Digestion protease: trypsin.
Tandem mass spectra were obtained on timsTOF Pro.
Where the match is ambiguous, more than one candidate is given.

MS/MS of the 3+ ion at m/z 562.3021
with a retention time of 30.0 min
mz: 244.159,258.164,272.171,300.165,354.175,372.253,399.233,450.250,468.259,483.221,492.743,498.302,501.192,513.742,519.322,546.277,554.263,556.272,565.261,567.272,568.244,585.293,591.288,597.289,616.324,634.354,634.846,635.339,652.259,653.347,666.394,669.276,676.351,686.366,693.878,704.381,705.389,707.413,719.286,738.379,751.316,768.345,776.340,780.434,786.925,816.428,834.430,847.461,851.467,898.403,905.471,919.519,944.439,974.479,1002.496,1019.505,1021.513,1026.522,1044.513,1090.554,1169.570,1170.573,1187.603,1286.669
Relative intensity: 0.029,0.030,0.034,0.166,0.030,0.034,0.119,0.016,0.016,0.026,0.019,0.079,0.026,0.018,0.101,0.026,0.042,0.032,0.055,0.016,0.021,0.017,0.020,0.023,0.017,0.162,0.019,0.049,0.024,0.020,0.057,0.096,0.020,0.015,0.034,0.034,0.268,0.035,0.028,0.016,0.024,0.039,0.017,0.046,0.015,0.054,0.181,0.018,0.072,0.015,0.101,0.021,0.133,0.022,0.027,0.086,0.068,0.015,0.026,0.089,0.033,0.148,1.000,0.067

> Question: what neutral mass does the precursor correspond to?
1683.884 Da, calculated as (m/z − 1.00728) × 3.

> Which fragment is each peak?
372.253 (y3), 519.322 (y4), 634.354 (y5), 705.389 (y6), 834.430 (y7), 905.471 (y8), 1019.505 (y9), 1090.554 (y10), 1187.603 (y11), 1286.669 (y12), 300.165 (b2), 399.233 (b3), 498.302 (b4), 666.394 (b6), 780.434 (b7), 851.467 (b8), 816.428 (y7-H2O), 1002.496 (y9-NH3), 1169.570 (y11-H2O), 1170.573 (y11-NH3), 585.293 (y11-H2O^2), 634.846 (y12-H2O^2), 635.339 (y12-NH3^2), 272.171 (a2), 354.175 (PANA internal)

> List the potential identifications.
#1 LWVVPANAEADFKPK	0.99

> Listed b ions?
b2, b3, b4, b6, b7 and b8.